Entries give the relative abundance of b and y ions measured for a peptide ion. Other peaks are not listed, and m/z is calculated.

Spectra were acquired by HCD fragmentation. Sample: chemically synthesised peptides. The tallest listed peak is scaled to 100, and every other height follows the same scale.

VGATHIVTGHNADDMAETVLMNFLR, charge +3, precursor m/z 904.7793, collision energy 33
157.097 16 b2
175.119 64 y1
228.134 17 b3
288.203 44 y2
329.182 9 b4
466.241 30 b5
487.264 26 b10^2
544.286 43 b11^2
549.314 17 y4
579.325 36 b6
579.804 15 b12^2
637.318 17 b13^2
678.393 13 b7
680.355 38 y5
694.831 89 b14^2
760.352 13 b15^2
793.439 81 y6
795.870 18 b16^2
836.462 10 b9
860.391 8 b17^2
892.507 41 y7
938.938 10 y16^2
973.521 8 b10
993.555 91 y8
1122.598 49 y9
1193.635 100 y10
1324.675 13 y11
1388.655 8 b14
1439.702 22 y12
1554.729 14 y13
1625.766 20 y14

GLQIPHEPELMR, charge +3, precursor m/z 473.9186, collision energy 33
171.113 43 b2
175.119 29 y1
299.171 12 b3
306.159 3 y2
323.173 7 y5^2
419.243 13 y3
456.224 35 y7^2
504.750 46 y8^2
548.286 6 y4
561.292 3 y9^2
645.339 100 y5
774.381 48 y6
911.440 21 y7
1008.493 53 y8

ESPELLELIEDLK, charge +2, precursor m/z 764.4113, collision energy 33
147.113 26 y1
217.082 14 b2
260.197 57 y2
314.135 7 b3
375.224 32 y3
443.177 8 b4
504.266 46 y4
556.261 6 b5
617.350 44 y5
656.374 32 y11^2
669.345 7 b6
730.435 50 y6
859.477 93 y7
972.561 100 y8
1085.645 76 y9
1214.688 38 y10
1311.741 19 y11

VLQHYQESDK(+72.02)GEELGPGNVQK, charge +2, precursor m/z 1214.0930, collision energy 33
213.160 20 b2
374.240 21 y3
478.277 64 b4
488.283 19 y4
641.341 58 b5
642.357 88 y6
699.378 100 y7
769.399 43 b6
812.462 32 y8
898.442 37 b7
941.505 37 y9
1100.501 37 b9
1127.569 40 y11
1615.724 25 b13
1785.829 25 b15
1786.845 32 y16

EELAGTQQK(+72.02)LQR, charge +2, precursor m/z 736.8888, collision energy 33
175.119 17 y1
259.092 51 b2
303.178 17 y2
372.177 16 b3
416.262 18 y3
436.751 2 y6^2
443.214 2 b4
487.275 2 y7^2
500.235 1 b5
515.786 1 y8^2
551.304 2 y9^2
607.846 1 y10^2
616.378 18 y4
672.367 4 y11^2
744.436 28 y5
872.495 28 y6
973.543 21 y7
1030.564 100 y8
1101.601 62 y9
1214.685 14 y10

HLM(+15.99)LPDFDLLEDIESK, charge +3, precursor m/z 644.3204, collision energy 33
147.113 34 y1
234.145 37 y2
251.150 21 b2
363.187 24 y3
398.186 24 b3
417.216 17 y7^2
476.271 25 y4
511.270 82 b4
591.298 41 y5
720.341 91 y6
723.349 57 b6
833.425 82 y7
870.418 7 b7
946.509 23 y8
985.445 100 b8
1061.536 10 y9
1098.529 33 b9

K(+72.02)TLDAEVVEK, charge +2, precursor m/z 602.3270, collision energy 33
147.113 27 y1
276.155 25 y2
302.171 42 b2
375.224 38 y3
415.255 8 b3
474.292 25 y4
529.274 4 b9^2
530.282 7 b4
601.319 6 b5
603.335 8 y5
674.372 31 y6
730.362 7 b6
789.399 52 y7
829.430 7 b7
902.483 100 y8
1003.531 53 y9

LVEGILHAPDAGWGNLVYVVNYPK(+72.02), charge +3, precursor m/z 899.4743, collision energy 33
110.071 25 y1^2
213.160 69 b2
342.202 14 b3
399.224 17 b4
512.308 14 b5
625.392 6 b6
762.451 39 b7
833.488 81 b8
1045.568 10 b10
1116.605 22 b11
1173.626 100 b12

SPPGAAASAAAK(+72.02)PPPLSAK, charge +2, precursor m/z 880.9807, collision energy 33
147.113 3 y1
185.092 14 b2
218.150 3 y2
282.145 2 b3
305.182 6 y3
339.166 3 b4
410.203 4 b5
481.241 5 b6
515.319 7 y5
552.278 9 b7
612.372 19 y6
709.424 100 y7
710.347 4 b9
781.384 5 b10
852.421 4 b11
909.540 8 y8
980.578 5 y9
1051.615 7 y10
1052.537 5 b12
1122.652 5 y11
1209.684 9 y12
1280.721 7 y13
1351.758 4 y14
1576.869 12 y17

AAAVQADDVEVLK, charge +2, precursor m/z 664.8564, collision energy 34
143.081 42 b2
147.113 27 y1
214.119 100 b3
260.197 14 y2
313.187 15 b4
359.265 17 y3
441.246 2 b5
488.308 17 y4
508.767 3 y9^2
587.376 16 y5
702.403 12 y6
817.430 23 y7
888.467 59 y8
1016.526 48 y9
1115.594 16 y10
1186.631 8 y11

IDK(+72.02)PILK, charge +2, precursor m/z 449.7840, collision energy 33
147.113 85 y1
229.118 50 b2
260.197 57 y2
393.242 16 y6^2
429.234 14 b3
470.334 89 y4
526.287 14 b4
639.371 10 b5
670.450 47 y5
785.477 100 y6

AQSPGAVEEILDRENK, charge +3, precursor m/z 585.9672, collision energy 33
147.113 29 y1
200.103 93 b2
261.156 17 y2
287.135 27 b3
444.251 3 y7^2
546.299 27 y4
573.293 5 y9^2
622.828 20 y10^2
658.346 12 y11^2
661.326 21 y5
686.857 36 y12^2
735.383 100 y13^2
774.410 44 y6
778.899 80 y14^2
887.495 27 y7
1016.537 36 y8
1145.580 64 y9
1244.648 31 y10
1315.685 9 y11
1372.707 14 y12

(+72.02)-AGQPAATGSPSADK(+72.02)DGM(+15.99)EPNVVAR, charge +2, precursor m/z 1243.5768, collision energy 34
175.119 92 y1
246.156 100 y2
329.146 47 b3
426.198 40 b4